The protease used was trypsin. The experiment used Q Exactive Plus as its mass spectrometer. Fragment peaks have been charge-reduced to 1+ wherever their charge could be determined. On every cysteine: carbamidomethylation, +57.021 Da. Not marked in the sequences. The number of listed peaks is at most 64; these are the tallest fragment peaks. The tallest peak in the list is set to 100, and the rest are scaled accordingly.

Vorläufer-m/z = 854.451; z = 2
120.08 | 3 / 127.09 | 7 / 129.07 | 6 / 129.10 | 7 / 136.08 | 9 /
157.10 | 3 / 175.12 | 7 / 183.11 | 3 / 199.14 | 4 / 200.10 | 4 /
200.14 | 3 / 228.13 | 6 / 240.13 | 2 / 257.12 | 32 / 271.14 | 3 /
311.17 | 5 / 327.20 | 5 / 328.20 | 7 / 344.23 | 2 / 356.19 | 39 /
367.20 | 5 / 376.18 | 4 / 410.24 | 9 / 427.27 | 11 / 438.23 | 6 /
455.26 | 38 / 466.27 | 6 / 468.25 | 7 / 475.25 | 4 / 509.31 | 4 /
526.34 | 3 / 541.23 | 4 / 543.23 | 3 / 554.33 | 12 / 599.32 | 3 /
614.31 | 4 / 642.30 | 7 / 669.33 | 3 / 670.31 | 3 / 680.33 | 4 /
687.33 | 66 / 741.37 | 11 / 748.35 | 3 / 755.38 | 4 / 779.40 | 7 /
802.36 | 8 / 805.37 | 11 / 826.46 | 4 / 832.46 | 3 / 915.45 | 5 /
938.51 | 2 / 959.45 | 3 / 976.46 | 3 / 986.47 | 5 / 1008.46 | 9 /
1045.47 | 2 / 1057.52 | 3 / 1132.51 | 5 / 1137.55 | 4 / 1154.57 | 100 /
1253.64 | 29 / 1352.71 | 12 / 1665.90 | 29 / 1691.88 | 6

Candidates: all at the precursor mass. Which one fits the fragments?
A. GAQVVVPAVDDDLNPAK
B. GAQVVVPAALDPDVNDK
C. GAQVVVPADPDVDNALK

Best fit: B
Totals of matched b and y ions: 10 for A, 15 for B and 10 for C.

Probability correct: 99%
Labelled peaks:
mz,ion
129.07,b2
129.10,y1-H2O
199.14,internal VV
200.10,internal AQ
200.14,internal QV-CO
228.13,internal QV
240.13,internal PAA
257.12,b3
327.20,internal QVV
328.20,a4
356.19,b4
376.18,y3
427.27,a5
438.23,b5-NH3
455.26,b5
468.25,internal PAALD
475.25,y4
526.34,a6
541.23,internal PDVND
554.33,b6
669.33,y6-H2O
670.31,y6-NH3
687.33,y6
802.36,y7
915.45,y8
986.47,y9
1057.52,y10
1137.55,y11-NH3
1154.57,y11
1253.64,y12
1352.71,y13